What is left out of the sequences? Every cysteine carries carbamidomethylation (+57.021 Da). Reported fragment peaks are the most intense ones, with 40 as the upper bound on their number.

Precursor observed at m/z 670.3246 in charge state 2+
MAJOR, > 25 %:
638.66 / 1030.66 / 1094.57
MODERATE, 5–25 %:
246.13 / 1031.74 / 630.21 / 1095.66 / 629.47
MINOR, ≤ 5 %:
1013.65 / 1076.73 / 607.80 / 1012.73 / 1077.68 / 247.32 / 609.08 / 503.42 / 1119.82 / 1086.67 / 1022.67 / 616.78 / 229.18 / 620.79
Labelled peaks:
- y_2, 246.13
- b_10, 1094.57
- b_10-H2O, 1076.73
- b_10 13C, 1095.66
Suggested sequence: RPGM[+15.9949]YIGSTDAR
Confidence: fairly confident, 90%
PTMs: oxidation on M4
Formula: C55H90N18O19S
Calculated monoisotopic mass: 1338.6350 Da
Precursor error: -0.3 ppm
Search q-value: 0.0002
From protein: DNA topoisomerase 4 subunit B (parE, Q59192)
Protein positions: 26-37
Organism: Bacillus subtilis
Precursor neutral mass: 1338.635 Da
Order taken from the database: R1-D10, A11-R12

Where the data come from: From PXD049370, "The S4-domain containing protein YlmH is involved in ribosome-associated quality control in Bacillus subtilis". The sample was sourced from Bacillus subtilis subsp. subtilis str. 168. The sample: strain: 168; material: cells; medium: LB; extract: anti-FLAG affinity pull-down, in-gel tryptic digest. The protease used was trypsin. For these measurements the instrument was Q Exactive Plus. Low-resolution MS/MS; allow 0.5 m/z on fragment masses.